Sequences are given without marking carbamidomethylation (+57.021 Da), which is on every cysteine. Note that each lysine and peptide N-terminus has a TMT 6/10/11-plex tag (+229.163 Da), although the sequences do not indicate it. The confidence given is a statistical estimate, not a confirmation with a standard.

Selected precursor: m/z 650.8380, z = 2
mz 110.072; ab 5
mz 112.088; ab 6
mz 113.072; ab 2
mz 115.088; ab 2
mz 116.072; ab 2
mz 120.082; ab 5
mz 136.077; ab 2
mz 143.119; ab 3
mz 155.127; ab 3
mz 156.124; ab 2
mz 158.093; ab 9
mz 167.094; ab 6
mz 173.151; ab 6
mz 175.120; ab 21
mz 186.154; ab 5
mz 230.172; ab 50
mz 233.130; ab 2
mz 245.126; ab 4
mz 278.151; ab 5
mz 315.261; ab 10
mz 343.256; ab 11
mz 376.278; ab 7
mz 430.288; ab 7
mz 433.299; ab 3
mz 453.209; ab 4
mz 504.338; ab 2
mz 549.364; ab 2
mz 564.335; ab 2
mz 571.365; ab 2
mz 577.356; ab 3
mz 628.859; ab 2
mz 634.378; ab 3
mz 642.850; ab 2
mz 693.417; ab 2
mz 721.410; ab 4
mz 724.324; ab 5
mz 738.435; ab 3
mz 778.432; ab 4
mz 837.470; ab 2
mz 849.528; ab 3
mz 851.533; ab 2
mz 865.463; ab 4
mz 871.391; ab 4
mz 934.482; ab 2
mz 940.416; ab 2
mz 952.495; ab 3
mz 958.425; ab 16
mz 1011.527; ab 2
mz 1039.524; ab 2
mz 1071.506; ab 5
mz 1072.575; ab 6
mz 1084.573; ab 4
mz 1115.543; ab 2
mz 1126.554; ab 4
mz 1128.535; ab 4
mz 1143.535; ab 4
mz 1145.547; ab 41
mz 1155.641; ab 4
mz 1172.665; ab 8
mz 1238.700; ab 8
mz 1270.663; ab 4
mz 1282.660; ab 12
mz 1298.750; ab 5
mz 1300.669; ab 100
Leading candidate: LSFGSGSSSSR (prob. 0.99)
Mods: only the fixed ones
Monoisotopic mass: 1299.6622 Da
Error: -0.6 ppm
Explained intensity: 61%
Cleavages seen: 10 of 10
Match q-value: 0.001
From protein: Probable extra-cytoplasmic solute receptor (H16_B0066, Q0K552)
Residues the ladder does not order: none
Peak identities:
mz 110.072; ab 5; ann unassigned
mz 112.088; ab 6; ann Imm-R-NH3
mz 113.072; ab 2; ann unassigned
mz 115.088; ab 2; ann unassigned
mz 116.072; ab 2; ann unassigned
mz 120.082; ab 5; ann Imm-F
mz 136.077; ab 2; ann unassigned
mz 143.119; ab 3; ann unassigned
mz 155.127; ab 3; ann unassigned
mz 156.124; ab 2; ann unassigned
mz 158.093; ab 9; ann y_1-NH3
mz 167.094; ab 6; ann unassigned
mz 173.151; ab 6; ann unassigned
mz 175.120; ab 21; ann y_1
mz 186.154; ab 5; ann unassigned
mz 230.172; ab 50; ann intact tag
mz 233.130; ab 2; ann unassigned
mz 245.126; ab 4; ann y_2-NH3
mz 278.151; ab 5; ann unassigned
mz 315.261; ab 10; ann a_1
mz 343.256; ab 11; ann b_1
mz 376.278; ab 7; ann unassigned
mz 430.288; ab 7; ann b_2
mz 433.299; ab 3; ann unassigned
mz 453.209; ab 4; ann unassigned
mz 504.338; ab 2; ann unassigned
mz 549.364; ab 2; ann a_3
mz 564.335; ab 2; ann unassigned
mz 571.365; ab 2; ann unassigned
mz 577.356; ab 3; ann b_3
mz 628.859; ab 2; ann unassigned
mz 634.378; ab 3; ann b_4
mz 642.850; ab 2; ann unassigned
mz 693.417; ab 2; ann a_5
mz 721.410; ab 4; ann b_5
mz 724.324; ab 5; ann y_8
mz 738.435; ab 3; ann unassigned
mz 778.432; ab 4; ann b_6
mz 837.470; ab 2; ann a_7
mz 849.528; ab 3; ann unassigned
mz 851.533; ab 2; ann unassigned
mz 865.463; ab 4; ann b_7
mz 871.391; ab 4; ann y_9
mz 934.482; ab 2; ann b_8-H2O
mz 940.416; ab 2; ann y_10-H2O
mz 952.495; ab 3; ann b_8
mz 958.425; ab 16; ann y_10
mz 1011.527; ab 2; ann a_9
mz 1039.524; ab 2; ann b_9
mz 1071.506; ab 5; ann unassigned
mz 1072.575; ab 6; ann unassigned
mz 1084.573; ab 4; ann unassigned
mz 1115.543; ab 2; ann unassigned
mz 1126.554; ab 4; ann b_10
mz 1128.535; ab 4; ann unassigned
mz 1143.535; ab 4; ann unassigned
mz 1145.547; ab 41; ann unassigned
mz 1155.641; ab 4; ann unassigned
mz 1172.665; ab 8; ann unassigned
mz 1238.700; ab 8; ann unassigned
mz 1270.663; ab 4; ann unassigned
mz 1282.660; ab 12; ann unassigned
mz 1298.750; ab 5; ann unassigned
mz 1300.669; ab 100; ann parent

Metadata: Material from Cupriavidus necator H16 was analysed. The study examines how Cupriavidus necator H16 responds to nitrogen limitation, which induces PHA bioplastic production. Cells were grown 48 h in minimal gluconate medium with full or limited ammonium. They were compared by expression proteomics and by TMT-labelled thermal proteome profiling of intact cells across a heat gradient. Sample details: strain: H16; material: cells. Protein digestion was performed with trypsin. Instrument: Q Exactive. Multiply charged fragments may be listed at their singly charged m/z, since the data were charge-deconvoluted.